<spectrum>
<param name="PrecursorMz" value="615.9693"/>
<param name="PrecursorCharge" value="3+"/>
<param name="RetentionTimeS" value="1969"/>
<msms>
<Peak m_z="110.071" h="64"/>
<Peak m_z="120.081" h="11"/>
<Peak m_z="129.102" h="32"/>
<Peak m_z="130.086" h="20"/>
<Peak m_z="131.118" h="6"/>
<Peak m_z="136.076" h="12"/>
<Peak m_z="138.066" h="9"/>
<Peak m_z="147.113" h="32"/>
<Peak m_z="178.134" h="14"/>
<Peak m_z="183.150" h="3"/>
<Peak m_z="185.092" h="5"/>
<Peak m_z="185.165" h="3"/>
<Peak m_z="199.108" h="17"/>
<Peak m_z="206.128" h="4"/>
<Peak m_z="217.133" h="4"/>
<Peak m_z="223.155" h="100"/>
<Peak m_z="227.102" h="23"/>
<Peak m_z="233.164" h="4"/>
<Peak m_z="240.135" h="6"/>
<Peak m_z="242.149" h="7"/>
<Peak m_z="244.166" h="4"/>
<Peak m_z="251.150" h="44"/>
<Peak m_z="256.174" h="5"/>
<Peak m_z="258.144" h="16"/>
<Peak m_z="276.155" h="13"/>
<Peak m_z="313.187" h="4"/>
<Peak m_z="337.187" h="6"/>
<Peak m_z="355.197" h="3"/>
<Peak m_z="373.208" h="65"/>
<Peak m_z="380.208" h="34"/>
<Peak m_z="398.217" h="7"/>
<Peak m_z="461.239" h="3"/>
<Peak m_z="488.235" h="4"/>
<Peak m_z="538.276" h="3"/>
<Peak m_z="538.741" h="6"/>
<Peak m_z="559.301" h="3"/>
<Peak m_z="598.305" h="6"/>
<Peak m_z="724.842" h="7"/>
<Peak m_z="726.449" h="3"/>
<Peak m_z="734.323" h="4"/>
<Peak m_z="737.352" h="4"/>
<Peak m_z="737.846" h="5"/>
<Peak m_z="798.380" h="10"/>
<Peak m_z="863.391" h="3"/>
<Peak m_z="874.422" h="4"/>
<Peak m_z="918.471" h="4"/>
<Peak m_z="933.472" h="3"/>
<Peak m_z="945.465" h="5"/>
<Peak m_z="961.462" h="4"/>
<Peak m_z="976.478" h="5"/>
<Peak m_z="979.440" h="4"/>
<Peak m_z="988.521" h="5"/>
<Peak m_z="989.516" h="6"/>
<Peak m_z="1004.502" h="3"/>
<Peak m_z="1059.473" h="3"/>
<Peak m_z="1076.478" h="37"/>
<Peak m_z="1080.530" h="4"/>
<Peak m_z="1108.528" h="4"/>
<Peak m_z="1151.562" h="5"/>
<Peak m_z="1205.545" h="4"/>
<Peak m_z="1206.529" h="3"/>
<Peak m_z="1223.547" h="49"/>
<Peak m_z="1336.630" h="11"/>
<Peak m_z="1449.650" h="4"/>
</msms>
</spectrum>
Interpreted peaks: 147.113: y1 | 276.155: y2 | 373.208: y3 | 488.235: y4 | 724.842: y12^2 | 798.380: y13^2 | 251.150: b2 | 398.217: b3 | 598.305: b10^2 | 737.352: b12^2 | 129.102: y1-18 | 130.086: y1-17 | 258.144: y2-18 | 355.197: y3-18 | 380.208: b3-18 | 223.155: a2 | 199.108: int(PE-28) | 227.102: int(PE) | 110.071: imm(H) | 120.081: imm(F) | 136.076: imm(Y)
Top hit: HIFPASRWEAYDPEK
How sure: almost certain, 99%
Lower-ranked matches: n/a
Modified residues: none | Elemental formula: C86H120N22O24 | Error: +0.8 ppm

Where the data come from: Sample conditions: run type: standard. Frag. method: HCD. Sample: chemically synthesised peptides.